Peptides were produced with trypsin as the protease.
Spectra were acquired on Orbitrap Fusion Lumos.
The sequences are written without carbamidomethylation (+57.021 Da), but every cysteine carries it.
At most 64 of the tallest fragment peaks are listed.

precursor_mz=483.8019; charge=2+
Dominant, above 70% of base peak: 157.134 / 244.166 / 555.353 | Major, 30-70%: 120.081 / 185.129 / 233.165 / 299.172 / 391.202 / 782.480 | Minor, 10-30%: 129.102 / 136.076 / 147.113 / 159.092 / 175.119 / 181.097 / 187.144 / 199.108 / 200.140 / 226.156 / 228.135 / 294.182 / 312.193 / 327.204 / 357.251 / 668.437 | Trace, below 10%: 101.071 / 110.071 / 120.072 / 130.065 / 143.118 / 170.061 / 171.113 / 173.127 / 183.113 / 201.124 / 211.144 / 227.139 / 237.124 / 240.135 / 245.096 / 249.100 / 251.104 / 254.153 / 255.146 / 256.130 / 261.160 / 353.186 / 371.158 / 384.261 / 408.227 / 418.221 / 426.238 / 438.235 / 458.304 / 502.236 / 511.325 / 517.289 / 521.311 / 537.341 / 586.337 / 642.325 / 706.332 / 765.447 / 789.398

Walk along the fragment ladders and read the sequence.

The precursor sits at m/z 483.8019 with charge 2+, so the neutral mass is 965.589 Da.

y ladder, read from the C-terminal end, beginning with water plus a proton (19.018):
y1 147.113: +128.095 = K
y2 244.166: +97.053 = P
y3 357.251: +113.085 = L/I
y4 458.304: +101.053 = T
y5 555.353: +97.049 = P
y6 668.437: +113.084 = L/I
y7 782.480: +114.043 = N
Intact peptide (MH+) less the final y ion: 184.12 = a gap that could be A + L/I

b series | from N-terminus | start H+ (1.007):
b2 185.129: +184.122 = a gap that could be A + L/I
b3 299.172: +114.043 = N

Partial sequence: (184.122 Da)NLPTLPK. Any L could be I.

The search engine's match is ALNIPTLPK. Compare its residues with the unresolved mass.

184.122: AL, 184.121 by calculation
The whole peptide comes to 965.591 Da, against 965.589 measured.

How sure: 0.99
Fragment assignments: 129.102 is y1-18, 147.113 is y1, 157.134 is a2, 171.113 is internal PT-28, 181.097 is internal PT-18, 185.129 is b2, 199.108 is internal PT, 200.140 is internal LN-28, 211.144 is internal IP, 226.156 is y2-18, 227.139 is y2-17, 228.135 is internal LN, 244.166 is y2, 294.182 is internal IPT-18, 299.172 is b3, 312.193 is internal IPT, 357.251 is y3, 426.238 is internal NIPT, 458.304 is y4, 537.341 is y5-18, 555.353 is y5, 668.437 is y6, 765.447 is y7-17, 782.480 is y7